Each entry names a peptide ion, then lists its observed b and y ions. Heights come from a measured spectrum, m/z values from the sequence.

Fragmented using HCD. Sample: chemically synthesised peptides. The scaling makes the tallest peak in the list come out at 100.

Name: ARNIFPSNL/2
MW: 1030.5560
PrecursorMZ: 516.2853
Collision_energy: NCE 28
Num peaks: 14
132.102 11 y1+
246.145 11 y2+
301.674 3 b5++
333.177 3 y3+
342.188 2 b3+
350.200 3 b6++
393.716 1 b7++
430.230 30 y4+
450.738 2 b8++
455.272 16 b4+
577.298 3 y5+
602.341 100 b5+
786.426 19 b7+
900.469 20 b8+

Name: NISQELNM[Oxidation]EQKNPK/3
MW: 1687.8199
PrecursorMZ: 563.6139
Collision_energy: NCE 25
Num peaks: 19
147.113 1 y1+
228.134 11 b2+
244.166 2 y2+
315.166 1 b3+
358.208 1 y3+
486.303 1 y4+
502.745 1 y8++
559.287 2 y9++
614.362 1 y5+
623.808 4 y10++
687.838 7 y11++
723.338 2 b12++
731.354 100 y12++
743.405 1 y6+
787.896 1 y13++
890.440 1 y7+
1004.483 1 y8+
1117.567 1 y9+
1246.610 1 y10+

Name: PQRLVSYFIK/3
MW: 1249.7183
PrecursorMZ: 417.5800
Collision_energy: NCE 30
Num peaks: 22
147.113 100 y1+
191.614 17 b3++
226.119 7 b2+
248.156 30 b4++
260.197 40 y2+
285.668 2 y4++
297.690 22 b5++
341.206 26 b6++
382.220 20 b3+
407.265 22 y3+
422.737 30 b7++
495.304 24 b4+
496.272 9 b8++
513.311 15 y8++
570.329 11 y4+
577.340 92 y9++
594.372 14 b5+
657.361 34 y5+
681.404 31 b6+
756.429 2 y6+
844.468 90 b7+
991.536 65 b8+